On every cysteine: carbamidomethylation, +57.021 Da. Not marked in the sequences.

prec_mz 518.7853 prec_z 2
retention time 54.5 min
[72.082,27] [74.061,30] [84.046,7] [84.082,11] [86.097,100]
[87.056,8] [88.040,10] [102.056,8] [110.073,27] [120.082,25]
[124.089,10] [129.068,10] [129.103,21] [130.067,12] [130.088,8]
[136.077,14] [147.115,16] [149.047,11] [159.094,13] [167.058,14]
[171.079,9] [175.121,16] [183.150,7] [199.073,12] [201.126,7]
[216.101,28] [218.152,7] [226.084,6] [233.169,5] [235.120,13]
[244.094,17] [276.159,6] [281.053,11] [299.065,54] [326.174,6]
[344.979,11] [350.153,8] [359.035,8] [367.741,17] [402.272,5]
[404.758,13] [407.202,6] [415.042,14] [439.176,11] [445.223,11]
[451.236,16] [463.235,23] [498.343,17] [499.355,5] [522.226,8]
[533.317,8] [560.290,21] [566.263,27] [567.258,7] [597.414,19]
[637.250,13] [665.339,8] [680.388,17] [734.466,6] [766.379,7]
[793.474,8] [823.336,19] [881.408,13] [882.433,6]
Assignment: NEIFMAIAK
Est. probability: 95%
Theoretical neutral mass: 1035.5423 Da; Cleavages seen: 6 of 8; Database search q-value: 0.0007; Termini: one end was not made by the enzyme; Stretches of unproven order: N1-E2, A6-I7
Ions assigned:
84.046 immonium E-H2O
84.082 immonium K-NH3
86.097 immonium L/I
87.056 a1
102.056 immonium E
120.082 immonium F
129.103 y1-H2O
130.088 y1-NH3
147.115 y1
201.126 y2-NH3
216.101 a2
218.152 y2
226.084 b2-H2O
244.094 b2
402.272 y4
533.317 y5
680.388 y6
793.474 y7

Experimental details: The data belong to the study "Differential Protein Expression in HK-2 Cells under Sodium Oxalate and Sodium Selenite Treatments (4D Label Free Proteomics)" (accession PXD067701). The specimen is from Homo sapiens. Sample details: strain: HK-2; material: cells. The proteins were cleaved with trypsin. Instrument used: Q Exactive. Fragmentation used: HCD.